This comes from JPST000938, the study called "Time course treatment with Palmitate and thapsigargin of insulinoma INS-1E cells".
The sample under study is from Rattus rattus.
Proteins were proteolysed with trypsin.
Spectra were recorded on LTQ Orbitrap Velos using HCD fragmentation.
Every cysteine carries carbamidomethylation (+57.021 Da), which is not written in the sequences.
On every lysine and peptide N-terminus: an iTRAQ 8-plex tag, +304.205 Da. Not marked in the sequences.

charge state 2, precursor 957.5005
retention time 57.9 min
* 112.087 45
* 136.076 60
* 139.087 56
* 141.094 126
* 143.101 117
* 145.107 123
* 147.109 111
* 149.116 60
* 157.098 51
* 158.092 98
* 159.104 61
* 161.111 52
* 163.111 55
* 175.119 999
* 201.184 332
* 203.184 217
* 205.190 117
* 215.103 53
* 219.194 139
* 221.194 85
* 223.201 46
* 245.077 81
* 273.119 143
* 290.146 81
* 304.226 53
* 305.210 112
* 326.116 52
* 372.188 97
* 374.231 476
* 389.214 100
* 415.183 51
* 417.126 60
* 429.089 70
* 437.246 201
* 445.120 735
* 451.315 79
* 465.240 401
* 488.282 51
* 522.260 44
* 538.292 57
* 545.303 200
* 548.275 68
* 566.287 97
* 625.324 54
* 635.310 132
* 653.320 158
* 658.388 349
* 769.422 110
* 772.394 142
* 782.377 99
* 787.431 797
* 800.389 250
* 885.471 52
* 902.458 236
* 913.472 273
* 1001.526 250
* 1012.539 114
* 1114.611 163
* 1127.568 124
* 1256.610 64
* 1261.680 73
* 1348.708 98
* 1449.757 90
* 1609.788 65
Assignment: CTSFLVDELGVVDR (high)
Modified residues: only the fixed ones; Chemical formula: C76[13C]7H136N21[15N]O27S; Monoisotopic mass: 1912.9871 Da; Intensity explained: 66%; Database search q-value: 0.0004; From protein: Mitofusin-2 (Mfn2, Q8R500); Residues: 281-294; Observed mass: 1912.986 Da; Order not shown by the fragments: none
Fragment assignments:
* 112.087 45 [imm(R-17)]
* 136.076 60 [n/a]
* 139.087 56 [n/a]
* 141.094 126 [n/a]
* 143.101 117 [n/a]
* 145.107 123 [n/a]
* 147.109 111 [n/a]
* 149.116 60 [n/a]
* 157.098 51 [int. GV]
* 158.092 98 [y1-17]
* 159.104 61 [n/a]
* 161.111 52 [n/a]
* 163.111 55 [n/a]
* 175.119 999 [y1]
* 201.184 332 [n/a]
* 203.184 217 [n/a]
* 205.190 117 [n/a]
* 215.103 53 [int. VD]
* 219.194 139 [n/a]
* 221.194 85 [n/a]
* 223.201 46 [n/a]
* 245.077 81 [int. DE]
* 273.119 143 [y2-17]
* 290.146 81 [y2]
* 304.226 53 [n/a]
* 305.210 112 [tag ion]
* 326.116 52 [n/a]
* 372.188 97 [y3-17]
* 374.231 476 [n/a]
* 389.214 100 [y3]
* 415.183 51 [int. DELG]
* 417.126 60 [n/a]
* 429.089 70 [n/a]
* 437.246 201 [a1]
* 445.120 735 [n/a]
* 451.315 79 [n/a]
* 465.240 401 [b1]
* 488.282 51 [y4]
* 522.260 44 [n/a]
* 538.292 57 [a2]
* 545.303 200 [y5]
* 548.275 68 [b2-18]
* 566.287 97 [b2]
* 625.324 54 [a3]
* 635.310 132 [b3-18]
* 653.320 158 [b3]
* 658.388 349 [y6]
* 769.422 110 [y7-18]
* 772.394 142 [a4]
* 782.377 99 [b4-18]
* 787.431 797 [y7]
* 800.389 250 [b4]
* 885.471 52 [a5]
* 902.458 236 [y8]
* 913.472 273 [b5]
* 1001.526 250 [y9]
* 1012.539 114 [b6]
* 1114.611 163 [y10]
* 1127.568 124 [b7]
* 1256.610 64 [b8]
* 1261.680 73 [y11]
* 1348.708 98 [y12]
* 1449.757 90 [y13]
* 1609.788 65 [n/a]